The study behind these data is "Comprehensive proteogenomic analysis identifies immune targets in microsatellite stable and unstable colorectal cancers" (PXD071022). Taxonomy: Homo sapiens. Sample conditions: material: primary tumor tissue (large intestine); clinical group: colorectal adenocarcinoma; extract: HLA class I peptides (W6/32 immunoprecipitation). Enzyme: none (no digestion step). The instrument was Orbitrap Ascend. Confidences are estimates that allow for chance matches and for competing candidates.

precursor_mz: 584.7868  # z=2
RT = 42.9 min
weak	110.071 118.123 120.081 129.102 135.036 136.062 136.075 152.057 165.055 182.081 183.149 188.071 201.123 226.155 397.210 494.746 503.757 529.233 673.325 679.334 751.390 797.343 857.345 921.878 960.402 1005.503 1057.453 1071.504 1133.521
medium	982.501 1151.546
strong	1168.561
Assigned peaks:
mz,ion
110.071,imm H
120.081,imm F
136.075,imm Y
182.081,y1
397.210,b6²⁺
679.334,y5
982.501,y7
1168.561,p
Likeliest peptide: GEFRFRHGY
Assignment confidence: probable
Close rivals: none
Modified residues: none
Molecular formula: C54H73N17O13
Calculated mass: 1167.5574 Da
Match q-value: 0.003
Taxon: Homo sapiens
Neutral mass: 1167.559 Da